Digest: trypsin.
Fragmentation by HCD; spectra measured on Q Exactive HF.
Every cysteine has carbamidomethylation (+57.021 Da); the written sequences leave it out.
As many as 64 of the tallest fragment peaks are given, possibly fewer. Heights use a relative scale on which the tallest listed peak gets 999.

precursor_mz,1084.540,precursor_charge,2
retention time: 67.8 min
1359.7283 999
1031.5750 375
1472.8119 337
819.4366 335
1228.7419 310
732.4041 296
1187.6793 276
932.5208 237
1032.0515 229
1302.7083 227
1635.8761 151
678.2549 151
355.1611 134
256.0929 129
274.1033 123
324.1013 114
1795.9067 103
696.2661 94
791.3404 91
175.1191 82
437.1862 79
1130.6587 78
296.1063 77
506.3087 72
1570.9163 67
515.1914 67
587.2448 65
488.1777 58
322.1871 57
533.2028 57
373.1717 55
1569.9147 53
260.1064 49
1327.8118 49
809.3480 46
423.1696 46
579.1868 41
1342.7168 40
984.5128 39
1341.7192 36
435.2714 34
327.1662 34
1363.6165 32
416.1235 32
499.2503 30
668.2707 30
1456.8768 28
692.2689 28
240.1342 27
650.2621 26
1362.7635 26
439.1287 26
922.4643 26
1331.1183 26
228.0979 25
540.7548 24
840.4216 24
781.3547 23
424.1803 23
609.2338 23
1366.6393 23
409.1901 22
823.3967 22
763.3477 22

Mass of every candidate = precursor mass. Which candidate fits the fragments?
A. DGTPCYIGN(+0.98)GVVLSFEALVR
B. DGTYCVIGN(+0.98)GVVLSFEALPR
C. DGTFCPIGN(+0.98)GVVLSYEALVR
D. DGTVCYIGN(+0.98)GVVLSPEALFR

The answer is D, DGTVCYIGN(+0.98)GVVLSPEALFR.

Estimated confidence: almost certain, 99%
Annotated peaks:
ion	m/z
y1	175.1191
b3-H2O	256.0929
int. VC	260.1064
b3	274.1033
int. CY-CO	296.1063
y2	322.1871
int. CY	324.1013
b4-H2O	355.1611
b4	373.1717
int. VCY	423.1696
y3	435.2714
int. CYI	437.1862
y4	506.3087
b5-H2O	515.1914
b5	533.2028
a6	668.2707
b6-H2O	678.2549
b6	696.2661
y6	732.4041
a7	781.3547
b7-H2O	791.3404
b7	809.3480
y7	819.4366
y8	932.5208
y10	1130.6587
y11	1187.6793
y12	1302.7083
y13-H2O	1341.7192
y13-H2O isotope	1342.7168
y13	1359.7283
y14	1472.8119
y15	1635.8761
y16	1795.9067